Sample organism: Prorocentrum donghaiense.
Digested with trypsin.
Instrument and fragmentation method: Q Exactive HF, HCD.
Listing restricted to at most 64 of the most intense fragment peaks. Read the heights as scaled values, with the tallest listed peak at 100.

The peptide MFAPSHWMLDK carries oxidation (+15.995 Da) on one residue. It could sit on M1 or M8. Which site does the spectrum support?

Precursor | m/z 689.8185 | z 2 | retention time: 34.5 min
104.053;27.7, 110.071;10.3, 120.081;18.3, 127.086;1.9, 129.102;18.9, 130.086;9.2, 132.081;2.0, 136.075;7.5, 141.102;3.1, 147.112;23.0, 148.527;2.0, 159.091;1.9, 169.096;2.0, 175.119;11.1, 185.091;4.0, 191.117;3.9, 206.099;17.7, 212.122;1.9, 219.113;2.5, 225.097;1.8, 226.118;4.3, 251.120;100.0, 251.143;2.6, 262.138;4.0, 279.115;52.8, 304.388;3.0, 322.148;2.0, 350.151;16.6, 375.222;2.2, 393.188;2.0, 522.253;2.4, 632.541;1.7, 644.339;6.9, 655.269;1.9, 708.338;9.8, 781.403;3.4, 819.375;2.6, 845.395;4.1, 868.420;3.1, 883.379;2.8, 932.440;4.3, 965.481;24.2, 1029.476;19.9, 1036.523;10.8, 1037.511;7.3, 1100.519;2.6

It is on M8, making the peptide MFAPSHWM[Oxidation]LDK. Take b2 at 279.115, b3 at 350.151 and y8 at 1029.476: this evidence fits M8 and not M1.

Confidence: secure, 99%
Peak annotations: Imm-M 104.053, Imm-H 110.071, Imm-F 120.081, y1-H2O 129.102, y1-NH3 130.086, internal AP-CO 141.102, y1 147.112, Imm-W 159.091, internal AP 169.096, internal PS 185.091, internal FA-CO 191.117, internal FA 219.113, internal SH 225.097, a2 251.120, y2 262.138, b2 279.115, internal PSH 322.148, b3 350.151, y3 375.222, internal APSH 393.188, y4 522.253, y5-CH4SO 644.339, y5 708.338, y6 845.395, y7 932.440, y8-CH4SO 965.481, y8 1029.476, y9-CH4SO 1036.523, y9 1100.519